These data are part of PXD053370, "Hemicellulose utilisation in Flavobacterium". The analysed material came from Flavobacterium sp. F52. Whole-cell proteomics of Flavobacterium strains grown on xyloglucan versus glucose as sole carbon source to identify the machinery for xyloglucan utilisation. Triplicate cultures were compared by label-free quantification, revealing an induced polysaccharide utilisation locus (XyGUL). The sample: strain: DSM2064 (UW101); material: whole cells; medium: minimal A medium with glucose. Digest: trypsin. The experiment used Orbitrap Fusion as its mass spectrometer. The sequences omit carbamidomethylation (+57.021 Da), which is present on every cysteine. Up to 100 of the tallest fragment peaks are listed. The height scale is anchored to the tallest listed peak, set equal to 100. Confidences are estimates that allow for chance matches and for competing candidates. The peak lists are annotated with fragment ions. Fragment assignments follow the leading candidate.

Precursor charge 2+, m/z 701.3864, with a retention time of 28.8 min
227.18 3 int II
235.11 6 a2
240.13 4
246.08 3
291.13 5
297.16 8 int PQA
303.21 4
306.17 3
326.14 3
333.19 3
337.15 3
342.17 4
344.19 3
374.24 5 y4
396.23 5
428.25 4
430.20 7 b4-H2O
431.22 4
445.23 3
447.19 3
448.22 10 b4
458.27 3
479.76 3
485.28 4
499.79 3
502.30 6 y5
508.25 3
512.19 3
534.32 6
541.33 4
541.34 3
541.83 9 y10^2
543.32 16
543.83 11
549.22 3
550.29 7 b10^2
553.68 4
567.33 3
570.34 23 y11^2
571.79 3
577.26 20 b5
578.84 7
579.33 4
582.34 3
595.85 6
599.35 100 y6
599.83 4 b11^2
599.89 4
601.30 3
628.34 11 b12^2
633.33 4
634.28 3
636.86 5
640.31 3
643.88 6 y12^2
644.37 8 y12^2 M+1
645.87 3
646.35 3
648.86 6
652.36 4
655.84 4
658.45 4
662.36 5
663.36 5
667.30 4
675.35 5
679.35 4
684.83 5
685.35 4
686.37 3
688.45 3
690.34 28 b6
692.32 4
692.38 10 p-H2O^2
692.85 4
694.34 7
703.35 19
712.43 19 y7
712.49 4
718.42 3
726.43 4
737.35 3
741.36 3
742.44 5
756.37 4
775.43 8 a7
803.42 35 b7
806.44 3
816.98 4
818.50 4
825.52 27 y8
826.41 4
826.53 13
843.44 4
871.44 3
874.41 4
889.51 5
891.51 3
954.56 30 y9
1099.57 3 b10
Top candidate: DFGKEIIPQAVGK
Confidence in the match: secure, 99%
Also possible: nothing close
Elemental formula: C64H104N16O19; Calculated monoisotopic mass: 1400.7664 Da; Mass error: -5.8 ppm; Backbone bonds with an ion: 12 of 12; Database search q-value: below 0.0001; Neutral mass: 1400.758 Da; Order not fixed by the main ion series: none